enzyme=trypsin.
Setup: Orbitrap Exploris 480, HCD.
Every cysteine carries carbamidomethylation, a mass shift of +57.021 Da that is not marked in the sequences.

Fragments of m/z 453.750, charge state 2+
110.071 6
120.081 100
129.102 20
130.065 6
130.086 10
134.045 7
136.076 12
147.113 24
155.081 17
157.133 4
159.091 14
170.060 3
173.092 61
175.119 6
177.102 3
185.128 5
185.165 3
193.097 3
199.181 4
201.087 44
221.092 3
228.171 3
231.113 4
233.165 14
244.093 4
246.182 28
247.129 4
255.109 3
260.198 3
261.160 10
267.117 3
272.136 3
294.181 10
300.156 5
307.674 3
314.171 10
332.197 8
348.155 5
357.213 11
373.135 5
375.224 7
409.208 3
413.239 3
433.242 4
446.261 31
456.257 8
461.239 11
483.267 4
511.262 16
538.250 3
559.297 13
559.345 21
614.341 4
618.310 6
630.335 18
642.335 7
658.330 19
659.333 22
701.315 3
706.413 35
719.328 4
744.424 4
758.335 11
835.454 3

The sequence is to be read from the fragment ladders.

The neutral mass of the precursor (m/z 453.750, 2+) is 905.485 Da.

y ladder from the C-terminus, baseline water + proton = 19.018:
y1 147.113: +128.095 = K
y2 246.182: +99.069 = V
y3 375.224: +129.042 = E
y4 446.261: +71.037 = A
y5 559.345: +113.084 = L/I
y6 706.413: +147.068 = F
y7 835.454: +129.041 = E
Difference between MH+ and the last y ion: 71.04 = A

b series, N-terminal end first, starting from the mass of a proton (1.007):
b2 201.087: +200.080 = perhaps A + E (order unknown)
b3 348.155: +147.068 = F
b4 461.239: +113.084 = L/I

Match: AEFLAEVK, calculated mass 905.486 Da. These steps cannot tell L from I.

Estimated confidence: 0.99
Identified fragments: y(1) +K (147.113); y(2) +V (246.182); y(3) +E (375.224); y(4) +A (446.261); y(5) +L (559.345); y(6) +F (706.413); y(7) +E (835.454); b(2) +AE (201.087); b(3) +F (348.155); b(4) +L (461.239); y(1)-H2O (129.102); y(1)-NH3 (130.086); y(2)-H2O (228.171); y(3)-H2O (357.213); a(2) (173.092); a(4) (433.242); int. LA-CO (157.133); int. LA (185.128); int. FL-CO (233.165); int. FL (261.160); int. AEV (300.156); int. LAE (314.171); int. FLA (332.197); int. LAEV (413.239); imm. F (120.081)